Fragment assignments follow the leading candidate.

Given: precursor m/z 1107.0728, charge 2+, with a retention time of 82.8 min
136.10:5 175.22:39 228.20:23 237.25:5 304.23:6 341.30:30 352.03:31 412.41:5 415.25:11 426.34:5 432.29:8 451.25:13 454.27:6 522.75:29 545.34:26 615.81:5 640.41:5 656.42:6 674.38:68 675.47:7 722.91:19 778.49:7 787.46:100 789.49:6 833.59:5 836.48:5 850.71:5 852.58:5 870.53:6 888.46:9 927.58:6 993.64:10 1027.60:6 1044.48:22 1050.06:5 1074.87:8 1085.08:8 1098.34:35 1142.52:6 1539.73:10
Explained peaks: 175.22 y1 | 304.23 y2 | 432.29 y3 | 545.34 y4 | 674.38 y5 | 789.49 y6 | 888.46 y7 | 1044.48 y8 | 615.81 y10^2 | 722.91 y12^2 | 787.46 y13^2 | 993.64 y17^2 | 228.20 b2 | 341.30 b3 | 454.27 b4 | 640.41 b6 | 1539.73 b14 | 415.25 y3-NH3 | 656.42 y5-H2O | 1027.60 y8-NH3 | 1142.52 y9-NH3 | 778.49 y13-H2O^2 | 852.58 b8-H2O | 426.34 a4 | 1098.34 parent-H2O^2 | 675.47 y5 isotope
Top hit: LNLLADETLADRVDEIQER (99%)
Modifications: none | Elemental formula: C93H157N27O35 | Calculated monoisotopic mass: 2212.1335 Da | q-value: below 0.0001

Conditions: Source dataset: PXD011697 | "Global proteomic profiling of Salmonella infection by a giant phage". Experimental condition: organism: Salmonella enterica serovar Typhimurium; material: cells; medium: M9CA medium with glucose. Protein cleavage by trypsin. These spectra were measured on Orbitrap Fusion Lumos. Fragment masses are of low resolution, good to about 0.5 m/z.